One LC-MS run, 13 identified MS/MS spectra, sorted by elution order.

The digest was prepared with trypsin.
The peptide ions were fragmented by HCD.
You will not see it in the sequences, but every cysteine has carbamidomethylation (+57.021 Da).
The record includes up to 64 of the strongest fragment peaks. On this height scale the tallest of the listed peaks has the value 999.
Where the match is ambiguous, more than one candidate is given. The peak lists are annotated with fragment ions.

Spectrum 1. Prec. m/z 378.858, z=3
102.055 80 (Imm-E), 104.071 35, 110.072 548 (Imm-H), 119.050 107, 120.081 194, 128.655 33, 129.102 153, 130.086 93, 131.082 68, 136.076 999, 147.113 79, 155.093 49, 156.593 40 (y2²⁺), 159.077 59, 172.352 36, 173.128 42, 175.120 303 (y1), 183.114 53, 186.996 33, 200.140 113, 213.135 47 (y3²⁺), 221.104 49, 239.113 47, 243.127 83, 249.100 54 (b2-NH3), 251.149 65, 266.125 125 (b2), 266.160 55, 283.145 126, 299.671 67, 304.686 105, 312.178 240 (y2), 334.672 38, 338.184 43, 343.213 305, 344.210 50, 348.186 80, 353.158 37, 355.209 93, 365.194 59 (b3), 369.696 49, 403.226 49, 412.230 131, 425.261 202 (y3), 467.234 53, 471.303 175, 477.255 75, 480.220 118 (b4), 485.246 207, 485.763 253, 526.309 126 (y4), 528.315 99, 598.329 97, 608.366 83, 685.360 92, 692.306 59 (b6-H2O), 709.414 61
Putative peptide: HQVDETLHR
Confidence in the match: 0.99
Modifications: none | Chemical formula: C47H75N17O16 | Calculated monoisotopic mass: 1133.5578 Da | Backbone bonds with an ion: 7 of 8
Probably co-isolated: YFNTHKPAR, 3+, precursor 378.53. Ions: y3 343.213, y4 471.303, y5 608.366, y6 709.414

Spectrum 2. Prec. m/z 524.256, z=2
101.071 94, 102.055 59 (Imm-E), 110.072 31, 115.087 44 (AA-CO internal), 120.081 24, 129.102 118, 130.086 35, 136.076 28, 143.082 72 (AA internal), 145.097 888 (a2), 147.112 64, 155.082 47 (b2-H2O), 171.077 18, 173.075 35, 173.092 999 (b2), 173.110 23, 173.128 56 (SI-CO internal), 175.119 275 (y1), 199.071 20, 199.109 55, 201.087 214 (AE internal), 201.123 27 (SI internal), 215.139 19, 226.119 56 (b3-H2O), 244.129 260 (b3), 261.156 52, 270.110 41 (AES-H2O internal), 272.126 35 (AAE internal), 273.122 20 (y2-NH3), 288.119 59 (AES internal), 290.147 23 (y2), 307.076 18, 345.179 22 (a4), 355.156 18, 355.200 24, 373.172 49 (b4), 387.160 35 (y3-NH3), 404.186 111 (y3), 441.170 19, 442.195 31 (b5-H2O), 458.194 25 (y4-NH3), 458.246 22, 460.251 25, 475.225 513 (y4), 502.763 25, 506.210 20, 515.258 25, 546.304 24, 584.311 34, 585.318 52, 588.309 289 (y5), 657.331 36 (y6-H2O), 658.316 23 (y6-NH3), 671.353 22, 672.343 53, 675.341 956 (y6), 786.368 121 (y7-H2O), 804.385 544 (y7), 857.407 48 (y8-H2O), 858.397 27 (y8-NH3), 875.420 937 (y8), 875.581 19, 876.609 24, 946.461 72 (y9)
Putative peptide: TAAESIANDR
Confidence in the match: 0.99
Modifications: none | Chemical formula: C41H70N14O18 | Calculated monoisotopic mass: 1046.4993 Da | Backbone bonds with an ion: 9 of 9

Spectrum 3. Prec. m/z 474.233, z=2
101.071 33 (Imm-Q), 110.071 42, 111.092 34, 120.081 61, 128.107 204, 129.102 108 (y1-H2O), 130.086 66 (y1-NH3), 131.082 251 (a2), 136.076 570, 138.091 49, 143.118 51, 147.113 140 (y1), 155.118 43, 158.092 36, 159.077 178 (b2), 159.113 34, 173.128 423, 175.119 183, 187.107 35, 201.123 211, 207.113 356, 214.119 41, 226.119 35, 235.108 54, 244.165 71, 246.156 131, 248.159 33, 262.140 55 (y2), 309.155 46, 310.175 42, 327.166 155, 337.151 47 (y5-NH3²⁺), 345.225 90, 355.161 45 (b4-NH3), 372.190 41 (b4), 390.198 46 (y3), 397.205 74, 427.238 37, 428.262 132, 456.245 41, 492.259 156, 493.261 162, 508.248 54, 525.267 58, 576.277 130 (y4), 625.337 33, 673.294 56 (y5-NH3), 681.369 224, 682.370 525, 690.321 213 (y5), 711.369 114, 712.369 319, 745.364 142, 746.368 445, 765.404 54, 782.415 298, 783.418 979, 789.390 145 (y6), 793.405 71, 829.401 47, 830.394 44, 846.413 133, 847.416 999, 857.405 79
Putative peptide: SAVNWQDK
Confidence in the match: 0.90
Modifications: none | Chemical formula: C41H62N12O14 | Calculated monoisotopic mass: 946.4508 Da | Backbone bonds with an ion: 6 of 7

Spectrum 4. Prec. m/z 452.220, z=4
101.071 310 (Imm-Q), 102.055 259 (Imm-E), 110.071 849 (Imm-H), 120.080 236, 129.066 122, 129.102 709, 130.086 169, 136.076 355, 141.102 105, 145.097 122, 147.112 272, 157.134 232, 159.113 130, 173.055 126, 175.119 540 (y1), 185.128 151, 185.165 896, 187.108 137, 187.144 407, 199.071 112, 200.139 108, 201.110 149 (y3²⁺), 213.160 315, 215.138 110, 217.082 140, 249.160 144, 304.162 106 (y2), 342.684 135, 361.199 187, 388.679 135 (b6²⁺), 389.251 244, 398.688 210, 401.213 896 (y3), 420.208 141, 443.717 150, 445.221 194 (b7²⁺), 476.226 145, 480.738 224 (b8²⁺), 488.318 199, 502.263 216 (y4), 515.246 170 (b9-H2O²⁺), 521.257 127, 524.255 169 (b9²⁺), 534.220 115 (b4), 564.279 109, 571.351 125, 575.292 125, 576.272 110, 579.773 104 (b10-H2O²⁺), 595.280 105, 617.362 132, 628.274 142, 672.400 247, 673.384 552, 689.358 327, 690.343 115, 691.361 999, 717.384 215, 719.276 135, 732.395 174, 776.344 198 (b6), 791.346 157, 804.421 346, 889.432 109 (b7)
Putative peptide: VCHHIELASEQTPER
Confidence in the match: 0.99
Modifications: only the fixed ones | Chemical formula: C75H120N24O26S | Calculated monoisotopic mass: 1804.8526 Da | Backbone bonds with an ion: 9 of 14

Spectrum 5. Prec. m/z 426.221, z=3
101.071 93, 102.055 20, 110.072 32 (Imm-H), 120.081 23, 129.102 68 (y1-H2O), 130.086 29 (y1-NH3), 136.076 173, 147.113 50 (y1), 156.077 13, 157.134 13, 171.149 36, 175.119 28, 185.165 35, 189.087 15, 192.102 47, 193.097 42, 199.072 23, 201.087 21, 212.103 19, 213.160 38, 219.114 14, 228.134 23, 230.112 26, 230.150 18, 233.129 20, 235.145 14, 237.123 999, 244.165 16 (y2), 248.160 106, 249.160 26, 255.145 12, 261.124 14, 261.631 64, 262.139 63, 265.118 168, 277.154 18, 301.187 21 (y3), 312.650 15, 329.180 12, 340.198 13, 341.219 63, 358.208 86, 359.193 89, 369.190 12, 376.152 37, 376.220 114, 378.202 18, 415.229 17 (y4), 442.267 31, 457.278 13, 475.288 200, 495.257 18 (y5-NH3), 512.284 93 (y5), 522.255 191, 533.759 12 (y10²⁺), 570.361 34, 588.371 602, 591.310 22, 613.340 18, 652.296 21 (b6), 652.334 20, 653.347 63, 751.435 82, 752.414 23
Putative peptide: LPHGSCLPNGPK
Confidence in the match: 0.90
Modifications: only the fixed ones | Chemical formula: C55H89N17O16S | Calculated monoisotopic mass: 1275.6394 Da | Backbone bonds with an ion: 7 of 11
Probably co-isolated: TYLVQTK, 2+, precursor 426.74. Ions: y2 248.160, b2 265.118, y3 376.220, b3 378.202, y4 475.288, y5 588.371, y6 751.435

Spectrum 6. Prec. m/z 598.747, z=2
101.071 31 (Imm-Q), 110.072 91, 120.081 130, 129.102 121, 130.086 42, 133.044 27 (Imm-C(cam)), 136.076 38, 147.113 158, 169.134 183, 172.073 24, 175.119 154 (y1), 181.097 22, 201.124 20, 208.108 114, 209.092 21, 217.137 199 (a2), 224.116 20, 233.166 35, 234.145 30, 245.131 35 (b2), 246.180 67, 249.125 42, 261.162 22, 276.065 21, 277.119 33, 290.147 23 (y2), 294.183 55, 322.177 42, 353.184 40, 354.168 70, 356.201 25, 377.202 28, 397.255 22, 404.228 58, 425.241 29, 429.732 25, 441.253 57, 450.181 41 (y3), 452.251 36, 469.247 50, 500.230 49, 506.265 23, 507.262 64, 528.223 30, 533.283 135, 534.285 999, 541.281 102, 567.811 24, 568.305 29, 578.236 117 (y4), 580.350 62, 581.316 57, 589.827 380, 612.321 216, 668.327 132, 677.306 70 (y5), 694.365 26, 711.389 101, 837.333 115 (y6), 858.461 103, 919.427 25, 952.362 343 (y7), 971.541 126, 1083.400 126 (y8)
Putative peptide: IMDCVQCDR
Confidence in the match: 0.99
Modifications: only the fixed ones | Chemical formula: C45H77N15O17S3 | Calculated monoisotopic mass: 1195.4784 Da | Backbone bonds with an ion: 8 of 8

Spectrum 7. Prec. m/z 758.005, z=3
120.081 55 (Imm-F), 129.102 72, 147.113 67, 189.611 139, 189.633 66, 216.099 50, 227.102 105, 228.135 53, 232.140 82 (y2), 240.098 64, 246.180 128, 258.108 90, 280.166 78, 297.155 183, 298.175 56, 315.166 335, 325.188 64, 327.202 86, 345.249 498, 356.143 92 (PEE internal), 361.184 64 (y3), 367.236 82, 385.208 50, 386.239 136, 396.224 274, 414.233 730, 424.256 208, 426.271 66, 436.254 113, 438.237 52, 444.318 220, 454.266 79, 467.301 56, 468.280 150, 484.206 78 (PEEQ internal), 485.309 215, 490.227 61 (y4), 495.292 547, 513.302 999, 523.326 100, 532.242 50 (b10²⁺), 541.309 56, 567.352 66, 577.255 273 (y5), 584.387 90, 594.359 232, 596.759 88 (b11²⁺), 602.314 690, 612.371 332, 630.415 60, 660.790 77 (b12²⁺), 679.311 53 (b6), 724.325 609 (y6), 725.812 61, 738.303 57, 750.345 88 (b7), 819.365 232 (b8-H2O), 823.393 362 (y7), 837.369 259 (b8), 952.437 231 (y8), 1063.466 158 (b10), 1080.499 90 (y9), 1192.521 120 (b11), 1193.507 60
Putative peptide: VPSHEEASPEEQEVFSEEGR
Confidence in the match: 0.99
Modifications: none | Chemical formula: C95H142N26O39 | Calculated monoisotopic mass: 2270.9927 Da | Backbone bonds with an ion: 12 of 19

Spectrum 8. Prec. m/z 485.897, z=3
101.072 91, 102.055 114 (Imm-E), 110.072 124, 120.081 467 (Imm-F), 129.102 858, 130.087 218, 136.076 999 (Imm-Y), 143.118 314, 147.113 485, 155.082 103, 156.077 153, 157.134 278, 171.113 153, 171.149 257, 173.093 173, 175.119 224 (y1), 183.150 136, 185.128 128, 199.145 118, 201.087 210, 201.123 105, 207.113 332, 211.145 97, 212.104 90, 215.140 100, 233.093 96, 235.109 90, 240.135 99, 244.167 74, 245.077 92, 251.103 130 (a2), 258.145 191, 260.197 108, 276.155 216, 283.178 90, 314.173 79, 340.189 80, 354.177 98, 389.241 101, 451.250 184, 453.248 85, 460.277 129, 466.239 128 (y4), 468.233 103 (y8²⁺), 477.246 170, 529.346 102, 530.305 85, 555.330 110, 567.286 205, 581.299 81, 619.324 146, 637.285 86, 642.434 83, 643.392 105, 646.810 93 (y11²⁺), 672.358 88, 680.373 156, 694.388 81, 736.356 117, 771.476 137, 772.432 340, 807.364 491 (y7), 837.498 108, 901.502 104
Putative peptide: YDEIKPEDFGSR
Confidence in the match: 0.90
Modifications: none | Chemical formula: C64H94N16O23 | Calculated monoisotopic mass: 1454.6678 Da | Backbone bonds with an ion: 5 of 11

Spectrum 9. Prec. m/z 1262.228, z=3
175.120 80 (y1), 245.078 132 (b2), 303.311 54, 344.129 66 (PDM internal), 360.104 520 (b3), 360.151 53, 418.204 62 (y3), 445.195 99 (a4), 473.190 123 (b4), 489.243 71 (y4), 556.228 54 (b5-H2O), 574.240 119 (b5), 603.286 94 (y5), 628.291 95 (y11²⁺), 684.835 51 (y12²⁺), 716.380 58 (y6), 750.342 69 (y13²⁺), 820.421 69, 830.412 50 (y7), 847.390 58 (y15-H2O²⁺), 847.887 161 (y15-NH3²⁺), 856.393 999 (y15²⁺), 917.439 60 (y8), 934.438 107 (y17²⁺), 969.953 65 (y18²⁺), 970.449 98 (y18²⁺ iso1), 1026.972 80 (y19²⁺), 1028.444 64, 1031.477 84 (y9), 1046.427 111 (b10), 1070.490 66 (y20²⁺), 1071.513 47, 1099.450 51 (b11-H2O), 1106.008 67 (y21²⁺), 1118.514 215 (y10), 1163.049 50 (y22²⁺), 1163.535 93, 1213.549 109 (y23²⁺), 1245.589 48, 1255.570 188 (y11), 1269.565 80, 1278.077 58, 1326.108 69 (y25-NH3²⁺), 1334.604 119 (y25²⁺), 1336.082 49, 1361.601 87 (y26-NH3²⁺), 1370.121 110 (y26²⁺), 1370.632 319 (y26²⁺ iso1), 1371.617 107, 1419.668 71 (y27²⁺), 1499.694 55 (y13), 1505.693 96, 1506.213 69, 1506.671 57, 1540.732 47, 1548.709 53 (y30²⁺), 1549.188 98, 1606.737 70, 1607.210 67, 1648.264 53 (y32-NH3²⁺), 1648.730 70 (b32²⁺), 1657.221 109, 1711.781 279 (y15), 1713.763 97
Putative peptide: DEDITDSGNVANQTNASNAGVPDMLHSNSNLNANER
Confidence in the match: 0.99
Modifications: none | Chemical formula: C149H238N50O64S | Calculated monoisotopic mass: 3783.6627 Da | Backbone bonds with an ion: 28 of 35

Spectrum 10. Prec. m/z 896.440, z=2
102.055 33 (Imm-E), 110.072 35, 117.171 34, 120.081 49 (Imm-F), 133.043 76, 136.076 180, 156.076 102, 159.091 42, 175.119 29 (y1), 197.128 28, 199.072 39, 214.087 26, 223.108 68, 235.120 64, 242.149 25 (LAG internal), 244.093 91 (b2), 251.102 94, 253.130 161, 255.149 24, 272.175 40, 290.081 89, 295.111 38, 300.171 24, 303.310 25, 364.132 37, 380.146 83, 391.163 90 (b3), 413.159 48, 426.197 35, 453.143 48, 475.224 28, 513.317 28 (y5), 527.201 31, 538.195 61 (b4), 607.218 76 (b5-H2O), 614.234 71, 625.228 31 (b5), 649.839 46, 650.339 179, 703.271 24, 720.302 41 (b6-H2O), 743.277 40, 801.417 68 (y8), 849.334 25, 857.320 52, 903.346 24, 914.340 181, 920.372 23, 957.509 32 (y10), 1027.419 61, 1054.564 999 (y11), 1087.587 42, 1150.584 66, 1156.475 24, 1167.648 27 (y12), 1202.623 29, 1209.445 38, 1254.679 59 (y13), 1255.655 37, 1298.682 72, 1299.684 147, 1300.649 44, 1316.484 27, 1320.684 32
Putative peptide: NEFM(ox)SIPGVSSNPLAGR
Confidence in the match: 0.99
Modifications: oxidation on M4 | Chemical formula: C76H122N22O26S | Calculated monoisotopic mass: 1790.8621 Da | Backbone bonds with an ion: 9 of 16

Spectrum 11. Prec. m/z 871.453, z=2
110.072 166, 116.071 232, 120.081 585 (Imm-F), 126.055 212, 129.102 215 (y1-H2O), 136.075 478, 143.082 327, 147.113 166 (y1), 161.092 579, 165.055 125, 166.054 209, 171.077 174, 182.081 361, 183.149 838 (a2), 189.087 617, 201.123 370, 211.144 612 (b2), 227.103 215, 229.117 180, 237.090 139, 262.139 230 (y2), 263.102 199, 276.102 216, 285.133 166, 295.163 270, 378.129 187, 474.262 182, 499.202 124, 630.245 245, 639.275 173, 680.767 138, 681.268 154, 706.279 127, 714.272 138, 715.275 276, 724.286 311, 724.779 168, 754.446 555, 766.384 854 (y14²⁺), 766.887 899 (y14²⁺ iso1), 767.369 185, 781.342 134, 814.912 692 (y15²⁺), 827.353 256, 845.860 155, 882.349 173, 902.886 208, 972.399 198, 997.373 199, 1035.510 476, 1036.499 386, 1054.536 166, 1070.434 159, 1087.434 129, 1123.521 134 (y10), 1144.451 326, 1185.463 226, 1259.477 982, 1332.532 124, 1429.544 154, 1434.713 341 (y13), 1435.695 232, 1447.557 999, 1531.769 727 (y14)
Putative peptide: LPPPLTASNAEEFIDK
Confidence in the match: 0.90
Modifications: none | Chemical formula: C79H124N18O26 | Calculated monoisotopic mass: 1740.8934 Da | Backbone bonds with an ion: 6 of 15

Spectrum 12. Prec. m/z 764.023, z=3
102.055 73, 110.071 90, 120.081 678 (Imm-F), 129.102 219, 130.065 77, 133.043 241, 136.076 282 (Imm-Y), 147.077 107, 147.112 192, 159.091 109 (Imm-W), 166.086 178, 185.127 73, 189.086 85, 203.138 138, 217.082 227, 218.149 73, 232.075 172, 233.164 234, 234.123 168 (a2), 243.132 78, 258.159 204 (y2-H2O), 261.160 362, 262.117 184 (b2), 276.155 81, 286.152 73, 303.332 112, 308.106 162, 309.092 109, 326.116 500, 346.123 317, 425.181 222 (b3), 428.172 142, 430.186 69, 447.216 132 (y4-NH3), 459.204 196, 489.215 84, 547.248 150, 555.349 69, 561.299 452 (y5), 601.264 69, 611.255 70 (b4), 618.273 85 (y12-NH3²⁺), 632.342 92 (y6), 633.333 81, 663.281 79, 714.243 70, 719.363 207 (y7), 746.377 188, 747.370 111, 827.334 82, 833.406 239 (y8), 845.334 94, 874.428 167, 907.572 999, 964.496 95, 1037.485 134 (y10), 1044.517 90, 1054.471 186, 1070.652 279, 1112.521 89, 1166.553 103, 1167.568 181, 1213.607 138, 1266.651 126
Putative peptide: NFYWLQADTNGFNSAPSTTR
Confidence in the match: 0.90
Modifications: none | Chemical formula: C102H144N28O33 | Calculated monoisotopic mass: 2289.0451 Da | Backbone bonds with an ion: 8 of 19

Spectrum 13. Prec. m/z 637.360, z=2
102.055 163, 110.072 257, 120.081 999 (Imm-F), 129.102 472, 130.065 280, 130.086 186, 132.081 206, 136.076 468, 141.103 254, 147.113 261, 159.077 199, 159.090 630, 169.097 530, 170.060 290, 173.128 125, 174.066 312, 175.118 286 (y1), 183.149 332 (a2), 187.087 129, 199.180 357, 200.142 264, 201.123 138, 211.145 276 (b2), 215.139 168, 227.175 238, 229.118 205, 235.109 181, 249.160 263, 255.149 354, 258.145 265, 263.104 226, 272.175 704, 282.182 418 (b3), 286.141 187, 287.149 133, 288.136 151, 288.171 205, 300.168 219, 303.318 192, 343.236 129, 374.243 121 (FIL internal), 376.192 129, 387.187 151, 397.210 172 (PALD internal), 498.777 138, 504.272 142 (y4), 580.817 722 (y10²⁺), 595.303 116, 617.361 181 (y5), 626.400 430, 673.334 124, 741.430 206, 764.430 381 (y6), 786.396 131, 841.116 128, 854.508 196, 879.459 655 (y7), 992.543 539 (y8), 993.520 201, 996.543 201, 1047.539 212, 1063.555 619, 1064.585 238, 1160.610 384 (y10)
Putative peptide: IPALDFILTDR
Confidence in the match: 0.99
Modifications: none | Chemical formula: C59H96N14O17 | Calculated monoisotopic mass: 1272.7078 Da | Backbone bonds with an ion: 8 of 10